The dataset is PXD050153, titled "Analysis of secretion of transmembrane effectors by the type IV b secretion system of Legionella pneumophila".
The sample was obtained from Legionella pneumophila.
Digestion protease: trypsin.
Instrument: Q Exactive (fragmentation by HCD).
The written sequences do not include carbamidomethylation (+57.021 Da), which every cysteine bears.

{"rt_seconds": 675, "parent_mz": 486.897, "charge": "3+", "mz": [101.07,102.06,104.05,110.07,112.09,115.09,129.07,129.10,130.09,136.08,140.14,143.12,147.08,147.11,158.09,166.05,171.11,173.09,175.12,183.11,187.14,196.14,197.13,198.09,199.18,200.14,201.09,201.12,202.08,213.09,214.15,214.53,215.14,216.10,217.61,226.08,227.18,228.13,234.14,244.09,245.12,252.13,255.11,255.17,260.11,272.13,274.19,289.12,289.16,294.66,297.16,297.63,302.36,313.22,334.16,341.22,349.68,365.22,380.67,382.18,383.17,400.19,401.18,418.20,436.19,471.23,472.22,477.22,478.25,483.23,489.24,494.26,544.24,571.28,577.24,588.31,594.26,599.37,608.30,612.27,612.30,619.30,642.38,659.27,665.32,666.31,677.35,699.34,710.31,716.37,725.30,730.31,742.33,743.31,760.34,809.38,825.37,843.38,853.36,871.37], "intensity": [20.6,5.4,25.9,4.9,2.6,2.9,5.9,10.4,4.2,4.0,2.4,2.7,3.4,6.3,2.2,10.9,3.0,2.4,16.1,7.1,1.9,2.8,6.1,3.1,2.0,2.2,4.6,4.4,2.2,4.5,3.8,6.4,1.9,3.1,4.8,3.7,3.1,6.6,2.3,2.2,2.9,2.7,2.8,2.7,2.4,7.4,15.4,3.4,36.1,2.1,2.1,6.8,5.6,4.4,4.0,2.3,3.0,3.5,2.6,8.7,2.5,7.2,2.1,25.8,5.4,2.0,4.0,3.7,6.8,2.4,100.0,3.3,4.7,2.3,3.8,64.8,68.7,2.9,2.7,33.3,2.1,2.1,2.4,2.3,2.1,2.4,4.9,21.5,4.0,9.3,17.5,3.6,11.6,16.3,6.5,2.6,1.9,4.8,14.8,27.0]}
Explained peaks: 175.12: y1 +R, 289.16: y2 +N, 418.20: y3 +E, 489.24: y4 +A, 245.12: y4^2, 588.31: y5 +V, 294.66: y5^2, 716.37: y6 +Q, 608.30: y10^2, 665.32: y11^2 +N, 244.09: b2 +EN, 400.19: b3 +R, 612.27: b5 +PD, 743.31: b6 +M, 871.37: b7 +Q, 436.19: b7^2, 158.09: y1-NH3, 272.13: y2-NH3, 401.18: y3-NH3, 471.23: y4-H2O, 472.22: y4-NH3, 571.28: y5-NH3, 699.34: y6-NH3, 349.68: y6-H2O^2, 226.08: b2-H2O, 382.18: b3-H2O, 383.17: b3-NH3, 594.26: b5-H2O, 297.63: b5-H2O^2, 725.30: b6-H2O, 853.36: b7-H2O, 102.06: a1, 216.10: a2, 843.38: a7, 143.12: int VA-CO, 171.11: int VA, 173.09: int AE-CO, 200.14: int QV-CO, 201.09: int AE, 213.09: int PD, 228.13: int QV, 260.11: int MQ, 483.23: int NRPD, 101.07: Q immonium, 104.05: M immonium, 112.09: R-NH3 immonium
Suggested sequence: ENRPDMQVAENR
Est. probability: 99%
Mods: none
Formula: C57H95N21O22S
Calculated mass: 1457.6681 Da
Backbone bonds with an ion: 10 of 11
Residues the ladder does not order: P4-D5